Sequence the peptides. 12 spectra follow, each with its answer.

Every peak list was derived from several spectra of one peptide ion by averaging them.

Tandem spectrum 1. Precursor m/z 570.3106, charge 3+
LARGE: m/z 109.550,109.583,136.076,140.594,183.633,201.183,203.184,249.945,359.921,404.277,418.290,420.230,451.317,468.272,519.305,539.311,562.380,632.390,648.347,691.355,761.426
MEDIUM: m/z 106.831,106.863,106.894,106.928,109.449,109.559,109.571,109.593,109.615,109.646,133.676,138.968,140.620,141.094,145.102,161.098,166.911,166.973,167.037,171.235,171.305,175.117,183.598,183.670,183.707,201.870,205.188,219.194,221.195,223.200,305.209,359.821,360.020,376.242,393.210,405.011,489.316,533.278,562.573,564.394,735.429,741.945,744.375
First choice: (itraq8)-VDIESVAGTGPFGR 90%
Modifications: an iTRAQ 8-plex tag on the N-terminus
Backbone bonds with an ion: 7 of 13
From protein: Dihydrolipoyllysine-residue acetyltransferase component 4 of pyruvate dehydrogenase complex, chloroplastic (LTA2, Q9SQI8)
Explained peaks: 175.117 [y1 +R], 533.278 [y5], 691.355 [y7 +GT], 404.277 [b1 +(itraq8)-V], 519.305 [b2 +D], 632.390 [b3 +I], 761.426 [b4 +E], 744.375 [y8-H2O], 305.209 [whole tag]

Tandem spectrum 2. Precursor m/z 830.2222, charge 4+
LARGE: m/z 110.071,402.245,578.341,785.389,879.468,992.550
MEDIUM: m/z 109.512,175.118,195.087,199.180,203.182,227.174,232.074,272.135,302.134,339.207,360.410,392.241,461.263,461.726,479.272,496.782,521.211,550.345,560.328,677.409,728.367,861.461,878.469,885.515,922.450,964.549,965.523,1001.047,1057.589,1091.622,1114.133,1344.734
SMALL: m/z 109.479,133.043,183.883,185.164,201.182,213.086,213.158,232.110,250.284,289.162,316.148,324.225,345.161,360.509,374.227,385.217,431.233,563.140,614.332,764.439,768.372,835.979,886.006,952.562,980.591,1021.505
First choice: (itraq8)-SSVVSDLVLLAC(cam)VGLRPILVHGGGPDINR 99%
Modifications: an iTRAQ 8-plex tag on the N-terminus and carbamidomethylation on C12
Backbone bonds with an ion: 22 of 28
From protein: Acetylglutamate kinase, chloroplastic (NAGK, Q9SCL7)
Explained peaks: 175.118 [y1 +R], 289.162 [y2 +N], 402.245 [y3 +I], 614.332 [y5 +PD], 728.367 [y7 +GG], 785.389 [y8 +G], 922.450 [y9 +H], 461.726 [y9^2], 1021.505 [y10 +V], 1344.734 [y13 +PIL], 835.979 [y16^2 +GLR], 885.515 [y17^2 +V], 965.523 [y18^2 +C(cam)], 1001.047 [y19^2 +A], 1057.589 [y20^2 +L], 1114.133 [y21^2 +L], 392.241 [b1 +(itraq8)-S], 479.272 [b2 +S], 578.341 [b3 +V], 677.409 [b4 +V], 764.439 [b5 +S], 879.468 [b6 +D], 992.550 [b7 +L], 1091.622 [b8 +V], 272.135 [y2-NH3], 385.217 [y3-NH3], 768.372 [y8-NH3], 461.263 [b2-H2O], 560.328 [b3-H2O], 861.461 [b6-H2O], 550.345 [a3], 964.549 [a7], 185.164 [internal-LV-CO], 195.087 [internal-HG], 199.180 [internal-LL-CO], 213.086 [internal-PD], 213.158 [internal-LV], 227.174 [internal-LL], 232.074 [internal-AC(cam)], 302.134 [internal-VSD], 316.148 [internal-SDL], 324.225 [internal-PIL], 345.161 [internal-LAC(cam)], 110.071 [imm H], 133.043 [imm C(cam)], 886.006 [y17^2 isotope]

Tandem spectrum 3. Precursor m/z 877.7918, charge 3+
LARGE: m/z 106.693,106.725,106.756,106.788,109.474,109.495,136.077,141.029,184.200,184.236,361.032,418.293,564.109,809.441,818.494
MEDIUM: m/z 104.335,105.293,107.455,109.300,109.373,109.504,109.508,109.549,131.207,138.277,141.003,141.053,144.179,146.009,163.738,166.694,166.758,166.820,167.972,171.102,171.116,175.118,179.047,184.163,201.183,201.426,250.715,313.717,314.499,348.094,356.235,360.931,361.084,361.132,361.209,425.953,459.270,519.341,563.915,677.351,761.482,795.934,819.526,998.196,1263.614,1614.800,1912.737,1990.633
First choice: (itraq8)-LTELGYQLDDEQLSTIFWR 90%
Modifications: an iTRAQ 8-plex tag on the N-terminus
Backbone bonds with an ion: 7 of 18
From protein: 2-isopropylmalate synthase 1, chloroplastic (IPMS1, Q9LPR4)
Explained peaks: 175.118 [y1 +R], 361.209 [y2 +W], 809.441 [y6], 418.293 [b1 +(itraq8)-L], 519.341 [b2 +T], 761.482 [b4 +EL], 818.494 [b5 +G], 136.077 [imm Y]

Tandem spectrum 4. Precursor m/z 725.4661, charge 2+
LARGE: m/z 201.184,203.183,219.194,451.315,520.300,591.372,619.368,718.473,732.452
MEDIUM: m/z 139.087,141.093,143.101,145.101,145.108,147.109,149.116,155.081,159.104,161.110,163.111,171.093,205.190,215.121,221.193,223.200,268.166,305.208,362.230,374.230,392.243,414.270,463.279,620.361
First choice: (itraq8)-SAGVLPGIK(itraq8) 99%
Modifications: an iTRAQ 8-plex tag on the N-terminus and an iTRAQ 8-plex tag on K9
Backbone bonds with an ion: 6 of 8
From protein: Fructose-bisphosphate aldolase 6, cytosolic (FBA6, Q9SJQ9)
Explained peaks: 451.315 [y1 +K(itraq8)], 718.473 [y4 +PGI], 392.243 [b1 +(itraq8)-S], 463.279 [b2 +A], 520.300 [b3 +G], 619.368 [b4 +V], 732.452 [b5 +L], 591.372 [a4], 268.166 [internal-LPG], 305.208 [whole tag], 620.361 [b4 isotope]

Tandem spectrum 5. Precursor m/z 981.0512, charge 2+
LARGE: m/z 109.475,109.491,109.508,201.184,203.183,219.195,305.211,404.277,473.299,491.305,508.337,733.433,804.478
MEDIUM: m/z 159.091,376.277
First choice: (itraq8)-VSIEAASTFGWGK(itraq8) 90%
Modifications: an iTRAQ 8-plex tag on the N-terminus and an iTRAQ 8-plex tag on K13
Backbone bonds with an ion: 5 of 12
From protein: Transketolase-1, chloroplastic (TKL-1, Q8RWV0)
Explained peaks: 508.337 [y2 +GK(itraq8)], 404.277 [b1 +(itraq8)-V], 491.305 [b2 +S], 733.433 [b4 +IE], 804.478 [b5 +A], 473.299 [b2-H2O], 376.277 [a1], 159.091 [imm W], 305.211 [whole tag]

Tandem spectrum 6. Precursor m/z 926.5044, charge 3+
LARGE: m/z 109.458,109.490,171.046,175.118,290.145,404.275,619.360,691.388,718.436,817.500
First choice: (itraq8)-VSQVVTSLADPSANIIFGAVVDDR 90%
Modifications: an iTRAQ 8-plex tag on the N-terminus
Backbone bonds with an ion: 6 of 23
From protein: Cell division protein FtsZ homolog 1, chloroplastic (FTSZ1, Q42545)
Explained peaks: 175.118 [y1 +R], 290.145 [y2 +D], 404.275 [b1 +(itraq8)-V], 619.360 [b3 +SQ], 718.436 [b4 +V], 817.500 [b5 +V]

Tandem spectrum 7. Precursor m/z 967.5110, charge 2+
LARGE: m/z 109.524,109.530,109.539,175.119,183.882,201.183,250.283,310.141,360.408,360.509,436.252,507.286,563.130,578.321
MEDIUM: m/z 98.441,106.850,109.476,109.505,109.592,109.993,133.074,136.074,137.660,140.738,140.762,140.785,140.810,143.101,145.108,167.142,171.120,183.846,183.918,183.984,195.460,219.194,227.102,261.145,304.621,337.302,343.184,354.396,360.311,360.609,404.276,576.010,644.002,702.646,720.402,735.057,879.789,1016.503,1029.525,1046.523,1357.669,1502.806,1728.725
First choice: (itraq8)-MAAFYAGFPETVAVR 90%
Modifications: an iTRAQ 8-plex tag on the N-terminus
Backbone bonds with an ion: 6 of 14
From protein: 3-ketoacyl-CoA thiolase 2, peroxisomal (PED1, Q56WD9)
Explained peaks: 175.119 [y1 +R], 1046.523 [y10], 436.252 [b1 +(itraq8)-M], 507.286 [b2 +A], 578.321 [b3 +A], 1016.503 [b7], 1029.525 [y10-NH3], 136.074 [imm Y]

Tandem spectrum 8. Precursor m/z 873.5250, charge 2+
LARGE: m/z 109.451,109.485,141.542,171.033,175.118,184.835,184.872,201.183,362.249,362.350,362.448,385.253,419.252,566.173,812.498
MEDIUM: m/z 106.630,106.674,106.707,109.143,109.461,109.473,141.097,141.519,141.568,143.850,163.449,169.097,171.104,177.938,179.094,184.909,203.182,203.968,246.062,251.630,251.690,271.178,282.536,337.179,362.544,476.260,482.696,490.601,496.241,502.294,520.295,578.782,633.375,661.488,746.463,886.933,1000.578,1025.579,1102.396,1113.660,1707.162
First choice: (itraq8)-NTLLSTPAVSAVIR 90%
Modifications: an iTRAQ 8-plex tag on the N-terminus
Backbone bonds with an ion: 6 of 13
From protein: Probable phosphoglucomutase, cytoplasmic 1 (At1g23190, O49299)
Explained peaks: 175.118 [y1 +R], 812.498 [y8], 1000.578 [y10 +ST], 1113.660 [y11 +L], 419.252 [b1 +(itraq8)-N], 520.295 [b2 +T], 633.375 [b3 +L], 746.463 [b4 +L], 271.178 [y2-NH3], 502.294 [b2-H2O]

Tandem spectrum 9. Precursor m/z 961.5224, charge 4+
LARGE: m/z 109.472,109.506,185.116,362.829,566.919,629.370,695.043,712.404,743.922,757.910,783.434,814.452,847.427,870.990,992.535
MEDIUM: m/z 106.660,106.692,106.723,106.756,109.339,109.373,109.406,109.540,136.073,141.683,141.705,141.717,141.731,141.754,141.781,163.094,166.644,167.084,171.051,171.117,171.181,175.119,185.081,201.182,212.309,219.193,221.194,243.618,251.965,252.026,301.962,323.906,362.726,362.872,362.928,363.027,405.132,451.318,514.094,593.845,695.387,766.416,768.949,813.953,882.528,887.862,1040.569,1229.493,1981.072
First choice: (itraq8)-K(itraq8)GTSFGAPC(cam)LLENVLAEMVISAVPSIEM(ox)VR 90%
Modifications: an iTRAQ 8-plex tag on the N-terminus, an iTRAQ 8-plex tag on K1, carbamidomethylation on C9 and oxidation on M28
Backbone bonds with an ion: 8 of 29
Explained peaks: 175.119 [y1 +R], 847.427 [y7], 593.845 [b6^2], 629.370 [b7^2 +A], 757.910 [b9^2 +PC(cam)], 814.452 [b10^2 +L], 870.990 [b11^2 +L], 992.535 [b13^2 +EN], 783.434 [y7-CH4SO], 1040.569 [y10-CH4SO]

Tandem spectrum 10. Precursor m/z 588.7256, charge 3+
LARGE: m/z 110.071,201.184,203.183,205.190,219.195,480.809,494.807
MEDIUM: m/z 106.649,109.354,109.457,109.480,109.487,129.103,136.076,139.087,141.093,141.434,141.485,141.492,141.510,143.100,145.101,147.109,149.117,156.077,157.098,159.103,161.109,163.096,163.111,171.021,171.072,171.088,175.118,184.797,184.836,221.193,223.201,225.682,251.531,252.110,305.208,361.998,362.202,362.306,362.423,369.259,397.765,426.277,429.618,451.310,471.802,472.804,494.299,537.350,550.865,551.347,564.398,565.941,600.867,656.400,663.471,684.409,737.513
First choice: (itraq8)-K(itraq8)GGHIVIK(itraq8) 99%
Modifications: an iTRAQ 8-plex tag on the N-terminus, an iTRAQ 8-plex tag on K1 and an iTRAQ 8-plex tag on K8
Backbone bonds with an ion: 7 of 7
Explained peaks: 451.310 [y1 +K(itraq8)], 564.398 [y2 +I], 663.471 [y3 +V], 737.513 [b1 +(itraq8)-K(itraq8)], 369.259 [b1^2], 397.765 [b2^2 +G], 426.277 [b3^2 +G], 494.807 [b4^2 +H], 551.347 [b5^2 +I], 600.867 [b6^2 +V], 252.110 [internal-GGH], 110.071 [imm H], 305.208 [whole tag]

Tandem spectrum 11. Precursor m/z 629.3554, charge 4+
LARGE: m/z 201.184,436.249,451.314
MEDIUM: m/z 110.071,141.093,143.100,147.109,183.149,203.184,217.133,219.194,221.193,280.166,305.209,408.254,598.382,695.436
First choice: (itraq8)-MPISLLNRPYDSQPFK(itraq8) 90%
Modifications: an iTRAQ 8-plex tag on the N-terminus and an iTRAQ 8-plex tag on K16
Backbone bonds with an ion: 4 of 15
From protein: Protein REDUCED CHLOROPLAST COVERAGE 1 (REC1, F4HS99)
Explained peaks: 451.314 [y1 +K(itraq8)], 598.382 [y2 +F], 695.436 [y3 +P], 436.249 [b1 +(itraq8)-M], 408.254 [a1], 305.209 [whole tag]

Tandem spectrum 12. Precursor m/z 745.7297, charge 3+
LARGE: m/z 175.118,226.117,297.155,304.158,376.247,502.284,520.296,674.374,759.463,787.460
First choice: (itraq8)-AGSPGIVVPQAGFVSMEER 90%
Modifications: an iTRAQ 8-plex tag on the N-terminus
Backbone bonds with an ion: 6 of 18
From protein: Glutamate--tRNA ligase, chloroplastic/mitochondrial (OVA3, Q9FEA2)
Explained peaks: 175.118 [y1 +R], 304.158 [y2 +E], 376.247 [b1 +(itraq8)-A], 520.296 [b3 +GS], 674.374 [b5 +PG], 787.460 [b6 +I], 502.284 [b3-H2O], 759.463 [a6], 226.117 [internal-PQ], 297.155 [internal-PQA]

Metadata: Sampled organism(s): Arabidopsis thaliana. These are HCD spectra.